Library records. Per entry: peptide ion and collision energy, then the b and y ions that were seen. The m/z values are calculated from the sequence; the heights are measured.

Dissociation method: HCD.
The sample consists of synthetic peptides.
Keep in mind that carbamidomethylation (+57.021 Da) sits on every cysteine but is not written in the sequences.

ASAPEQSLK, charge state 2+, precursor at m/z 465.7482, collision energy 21
147.113; 3% (y1) | 159.076; 19% (b2) | 230.114; 6% (b3) | 260.197; 1% (y2)
302.669; 1% (y5(2+)) | 327.166; 1% (b4) | 347.229; 2% (y3) | 351.195; 92% (y6(2+))
386.714; 70% (y7(2+)) | 430.230; 7% (y8(2+)) | 456.209; 1% (b5) | 475.287; 2% (y4)
584.267; 1% (b6) | 604.330; 4% (y5) | 671.299; 1% (b7) | 701.383; 100% (y6)
772.420; 27% (y7) | 784.384; 1% (b8) | 859.452; 5% (y8)

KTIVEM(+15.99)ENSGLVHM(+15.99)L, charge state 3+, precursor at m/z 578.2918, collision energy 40
132.102; 49% (y1) | 230.150; 17% (b2) | 279.137; 70% (y2) | 343.234; 18% (b3)
416.196; 100% (y3) | 442.302; 30% (b4) | 515.265; 32% (y4) | 571.345; 34% (b5)
628.349; 15% (y5) | 685.370; 22% (y6) | 718.380; 11% (b6) | 772.402; 15% (y7)
847.423; 7% (b7)

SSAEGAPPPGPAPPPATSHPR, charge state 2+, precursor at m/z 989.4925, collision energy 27
272.172; 2% (y2) | 503.210; 1% (b6) | 597.310; 1% (y5) | 600.262; 1% (b7)
641.339; 2% (y13(2+)) | 689.865; 6% (y14(2+)) | 697.315; 1% (b8) | 738.391; 100% (y15(2+))
773.910; 2% (y16(2+)) | 802.421; 1% (y17(2+)) | 851.389; 1% (b10) | 862.453; 1% (y8)
866.942; 1% (y18(2+)) | 959.506; 8% (y9) | 1019.479; 2% (b12) | 1127.596; 3% (y11)
1281.670; 3% (y13) | 1378.723; 5% (y14) | 1475.775; 7% (y15) | 1706.813; 1% (b19)

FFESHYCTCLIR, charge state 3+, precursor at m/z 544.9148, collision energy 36
175.119; 65% (y1) | 288.203; 6% (y2) | 295.144; 4% (b2) | 401.287; 5% (y3)
561.318; 16% (y4) | 561.763; 43% (y8(2+)) | 605.279; 15% (y9(2+)) | 648.278; 4% (b5)
662.365; 27% (y5) | 669.800; 19% (y10(2+)) | 743.334; 14% (y11(2+)) | 822.396; 78% (y6)
985.459; 100% (y7) | 1209.550; 6% (y9)

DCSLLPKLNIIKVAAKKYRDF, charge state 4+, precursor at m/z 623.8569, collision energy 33
166.086; 3% (y1) | 276.065; 39% (b2) | 363.097; 15% (b3) | 364.690; 4% (y5(2+))
428.737; 3% (y6(2+)) | 437.214; 2% (y3) | 446.935; 1% (y11(3+)) | 464.252; 4% (b8(2+))
464.256; 4% (y7(2+)) | 476.181; 4% (b4) | 484.629; 1% (y12(3+)) | 499.775; 6% (y8(2+))
521.273; 1% (b9(2+)) | 522.641; 1% (b14(3+)) | 522.644; 1% (y13(3+)) | 549.309; 9% (y9(2+))
560.338; 2% (y14(3+)) | 577.816; 1% (b10(2+)) | 600.278; 13% (y4) | 603.037; 13% (y15(3+))
613.356; 15% (y10(2+)) | 635.388; 100% (y16(3+)) | 669.898; 12% (y11(2+)) | 673.082; 24% (y17(3+))
710.777; 6% (y18(3+)) | 726.440; 4% (y12(2+)) | 728.373; 13% (y5) | 739.788; 29% (y19(3+))
783.458; 12% (b14(2+)) | 783.462; 12% (y13(2+)) | 793.131; 1% (y20(3+)) | 840.004; 23% (y14(2+))
856.468; 5% (y6) | 904.051; 8% (y15(2+)) | 927.497; 6% (b8) | 927.505; 6% (y7)
952.578; 32% (y16(2+)) | 998.542; 9% (y8) | 1009.120; 2% (y17(2+)) | 1041.540; 1% (b9)
1097.610; 5% (y9) | 1225.705; 2% (y10)

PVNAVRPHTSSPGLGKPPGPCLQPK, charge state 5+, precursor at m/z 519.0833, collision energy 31
147.113; 20% (y1) | 197.128; 26% (b2) | 244.166; 50% (y2) | 291.168; 5% (b8(3+))
311.171; 8% (b3) | 324.851; 7% (b9(3+)) | 371.699; 7% (y6(2+)) | 382.208; 13% (b4)
382.872; 6% (b11(3+)) | 434.230; 5% (b13(3+)) | 436.248; 14% (b8(2+)) | 482.603; 62% (y14(3+))
486.772; 14% (b9(2+)) | 497.263; 100% (y9(2+)) | 530.288; 20% (b10(2+)) | 573.804; 37% (b11(2+))
574.307; 20% (y17(3+)) | 589.821; 28% (y11(2+)) | 598.332; 55% (b18(3+)) | 617.339; 8% (b19(3+))
622.331; 10% (b12(2+)) | 646.363; 18% (y12(2+)) | 650.841; 38% (b13(2+)) | 652.344; 10% (y19(3+))
674.874; 34% (y13(2+)) | 707.383; 7% (b14(2+)) | 723.400; 20% (y14(2+)) | 742.392; 10% (y6)
896.466; 11% (y8) | 993.519; 43% (y9)

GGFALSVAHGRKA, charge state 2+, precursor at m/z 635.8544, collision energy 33
218.150; 10% (y2) | 262.119; 62% (b3) | 333.156; 56% (b4) | 374.251; 7% (y3)
413.238; 21% (y8(2+)) | 431.272; 31% (y4) | 446.240; 12% (b5) | 449.233; 9% (b10(2+))
469.780; 21% (y9(2+)) | 505.299; 17% (y10(2+)) | 533.272; 6% (b6) | 568.331; 41% (y5)
591.331; 15% (b12(2+)) | 639.369; 77% (y6) | 738.437; 30% (y7) | 825.469; 100% (y8)
938.553; 45% (y9) | 1009.590; 18% (y10)